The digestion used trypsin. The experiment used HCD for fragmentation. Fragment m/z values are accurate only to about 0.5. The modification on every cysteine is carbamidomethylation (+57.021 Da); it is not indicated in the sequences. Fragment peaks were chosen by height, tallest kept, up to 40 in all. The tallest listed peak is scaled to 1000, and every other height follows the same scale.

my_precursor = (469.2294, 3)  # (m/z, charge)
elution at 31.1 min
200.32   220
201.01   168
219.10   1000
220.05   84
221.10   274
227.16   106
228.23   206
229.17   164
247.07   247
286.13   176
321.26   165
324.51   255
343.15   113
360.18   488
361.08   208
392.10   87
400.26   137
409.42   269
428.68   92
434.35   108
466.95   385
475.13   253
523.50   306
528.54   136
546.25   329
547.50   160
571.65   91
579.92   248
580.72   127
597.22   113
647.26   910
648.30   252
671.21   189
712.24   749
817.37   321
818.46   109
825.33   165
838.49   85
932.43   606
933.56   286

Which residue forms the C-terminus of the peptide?
Arginine, i.e. R.

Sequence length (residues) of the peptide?
Length: 13 residues.

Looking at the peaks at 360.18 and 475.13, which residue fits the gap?
Subtraction gives 114.95, which matches the residue mass of aspartate (D) (115.03).

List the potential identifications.
DMNIDGITADGKR
Reliability: very strong, 99%

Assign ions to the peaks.
m/z 360.18: y3
m/z 475.13: y4
m/z 546.25: y5
m/z 647.26: y6
m/z 324.51: y6^2+
m/z 817.37: y8
m/z 409.42: y8^2+
m/z 932.43: y9
m/z 466.95: y9^2+
m/z 247.07: b2
m/z 286.13: y2-17
m/z 400.26: y8-18^2+
m/z 219.10: a2
m/z 343.15: y3-17 or b3-18
m/z 523.50: y10^2+ or b10^2+
m/z 648.30: y6 isotope
m/z 818.46: y8 isotope
m/z 933.56: y9 isotope

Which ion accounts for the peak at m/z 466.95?
The ion y9^2+ gives the peak at m/z 466.95; it corresponds to the last 9 residues (DGITADGKR), charge 2+.